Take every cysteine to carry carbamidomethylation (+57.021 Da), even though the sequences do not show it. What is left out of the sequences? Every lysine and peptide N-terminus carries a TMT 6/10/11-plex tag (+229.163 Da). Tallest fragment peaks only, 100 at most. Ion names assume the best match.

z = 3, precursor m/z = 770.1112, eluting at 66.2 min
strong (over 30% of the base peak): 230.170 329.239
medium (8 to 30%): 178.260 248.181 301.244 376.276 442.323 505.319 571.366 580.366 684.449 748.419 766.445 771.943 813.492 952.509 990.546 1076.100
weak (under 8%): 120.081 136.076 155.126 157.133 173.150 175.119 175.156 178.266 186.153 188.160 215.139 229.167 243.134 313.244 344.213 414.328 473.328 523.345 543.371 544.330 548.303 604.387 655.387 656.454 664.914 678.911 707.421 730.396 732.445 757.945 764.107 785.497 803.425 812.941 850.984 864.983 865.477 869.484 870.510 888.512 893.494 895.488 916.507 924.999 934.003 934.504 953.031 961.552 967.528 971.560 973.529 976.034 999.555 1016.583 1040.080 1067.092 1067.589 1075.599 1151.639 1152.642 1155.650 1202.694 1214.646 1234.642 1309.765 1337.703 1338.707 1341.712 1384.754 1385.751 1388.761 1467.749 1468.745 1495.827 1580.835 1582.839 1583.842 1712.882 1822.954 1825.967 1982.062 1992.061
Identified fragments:
- 376.28: y1
- 523.35: y2
- 580.37: y3
- 766.45: y4
- 895.49: y5
- 952.51: y6
- 1309.77: y7
- 655.39: y7^2
- 1495.83: y9
- 748.42: y9^2
- 812.94: y10^2
- 869.48: y11^2
- 934.00: y12^2
- 990.55: y13^2
- 329.24: b1
- 442.32: b2
- 571.37: b3
- 684.45: b4
- 813.49: b5
- 870.51: b6
- 999.56: b7
- 678.91: b8^2
- 707.42: b9^2
- 771.94: b10^2
- 864.98: b11^2
- 893.49: b12^2
- 934.50: y6-H2O
- 925.00: y12-H2O^2
- 301.24: a1
- 414.33: a2
- 543.37: a3
- 656.45: a4
- 785.50: a5
- 971.56: a7
- 764.11: prec-H2O^3
- 215.14: internal LE-CO
- 243.13: internal LE
- 544.33: internal GEK
- 120.08: Imm-F
- 230.17: whole tag
First choice: VLELEGEKGEWGFK, 99%
Error: +1.5 ppm
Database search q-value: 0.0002
Precursor neutral mass: 2307.312 Da
Order taken from the database: none

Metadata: Species: Cricetulus griseus. Recorded for this sample: tmt channels: CHO-K1-IgG cells, CHL-YN-IgG cells, lung tissue (triplicates); fraction: 12. Proteolysis was carried out with trypsin. Run on Orbitrap Fusion Lumos, fragmented with HCD.